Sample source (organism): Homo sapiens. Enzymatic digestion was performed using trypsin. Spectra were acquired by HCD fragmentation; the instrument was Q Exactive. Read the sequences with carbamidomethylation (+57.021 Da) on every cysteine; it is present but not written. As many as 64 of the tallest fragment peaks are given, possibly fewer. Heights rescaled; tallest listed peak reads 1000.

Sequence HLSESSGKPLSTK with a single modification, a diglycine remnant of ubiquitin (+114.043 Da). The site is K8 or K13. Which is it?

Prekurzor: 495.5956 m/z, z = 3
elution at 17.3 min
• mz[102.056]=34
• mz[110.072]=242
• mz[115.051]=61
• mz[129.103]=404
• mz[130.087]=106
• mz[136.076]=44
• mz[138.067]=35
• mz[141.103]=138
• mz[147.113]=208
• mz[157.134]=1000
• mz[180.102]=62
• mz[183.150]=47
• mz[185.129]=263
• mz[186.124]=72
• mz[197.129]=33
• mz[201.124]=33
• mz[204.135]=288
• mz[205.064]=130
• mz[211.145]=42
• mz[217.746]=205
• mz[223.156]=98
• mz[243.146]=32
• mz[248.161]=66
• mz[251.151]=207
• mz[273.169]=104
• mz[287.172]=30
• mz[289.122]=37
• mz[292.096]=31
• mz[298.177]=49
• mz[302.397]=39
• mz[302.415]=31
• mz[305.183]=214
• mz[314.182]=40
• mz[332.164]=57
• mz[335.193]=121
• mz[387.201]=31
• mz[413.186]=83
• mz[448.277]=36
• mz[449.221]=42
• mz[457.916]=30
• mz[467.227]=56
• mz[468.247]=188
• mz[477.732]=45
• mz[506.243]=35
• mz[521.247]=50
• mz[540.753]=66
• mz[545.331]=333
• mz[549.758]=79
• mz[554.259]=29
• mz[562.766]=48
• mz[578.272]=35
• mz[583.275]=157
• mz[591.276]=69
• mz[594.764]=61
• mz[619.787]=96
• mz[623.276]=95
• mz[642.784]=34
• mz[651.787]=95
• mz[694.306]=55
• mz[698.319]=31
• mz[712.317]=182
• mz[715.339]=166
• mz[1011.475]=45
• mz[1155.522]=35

y1 at 147.113, y3 at 335.193 and y5 at 545.331 can be explained by K8 but not by K13. The site is K8, that is, HLSESSGK[GG]PLSTK.

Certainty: 99%
Marked peaks: [(147.11, "y1"), (248.16, "y2"), (335.19, "y3"), (448.28, "y4"), (545.33, "y5"), (273.17, "y5 2+"), (251.15, "b2"), (467.23, "b4"), (554.26, "b5"), (698.32, "b7"), (129.10, "y1-H2O"), (130.09, "y1-NH3"), (623.28, "b6-H2O"), (223.16, "a2"), (298.18, "internal-PLS"), (387.20, "internal-SGK[GG]"), (102.06, "imm E"), (110.07, "imm H")]